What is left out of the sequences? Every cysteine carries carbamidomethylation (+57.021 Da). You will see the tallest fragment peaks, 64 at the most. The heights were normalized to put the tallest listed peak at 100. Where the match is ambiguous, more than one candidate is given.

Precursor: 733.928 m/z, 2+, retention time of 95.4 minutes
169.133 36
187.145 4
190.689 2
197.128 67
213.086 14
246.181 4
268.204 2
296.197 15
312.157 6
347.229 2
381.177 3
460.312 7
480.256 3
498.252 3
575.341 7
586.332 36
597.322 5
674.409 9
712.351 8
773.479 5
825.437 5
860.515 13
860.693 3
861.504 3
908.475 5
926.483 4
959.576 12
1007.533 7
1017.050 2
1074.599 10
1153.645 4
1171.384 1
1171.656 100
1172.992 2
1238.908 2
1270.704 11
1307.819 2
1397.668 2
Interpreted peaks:
y2+	246.181
y3+	347.229
y4+	460.312
y5+	575.341
y6+	674.409
y7+	773.479
y8+	860.515
y9+	959.576
y10+	1074.599
y11+	1171.656
y11++	586.332
b2+	197.128
b3+	296.197
b10+	1007.533
y11-H2O+	1153.645
a2+	169.133
a3+	268.204
int(PD)	213.086
int(VPD)	312.157
int(PDVSV)	498.252
int(PDVSVV)	597.322
Peptide call: VPVPDVSVVDLTVK [secure, 99%]
Modified residues: none; Calculated mass: 1465.8392 Da; Explained intensity: 85%; Neutral mass: 1465.841 Da

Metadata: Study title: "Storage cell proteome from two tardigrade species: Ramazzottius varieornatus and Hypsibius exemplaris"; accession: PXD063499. The study covers Ramazzottius varieornatus and Hypsibius exemplaris. Storage cells from 100 starved adults per replicate isolated in HBSS, filtered (35 µm), processed with iST kit (lysis, trypsin digestion); nanoLC C18 120 min gradient, Orbitrap Exploris 480 with FAIMS (CV -45/-60), DDA HCD. Experimental condition: material: storage cells; treatment: starved 48 h. Proteins were cut into peptides with trypsin. Note that the data were acquired on Orbitrap Exploris 480 with HCD fragmentation.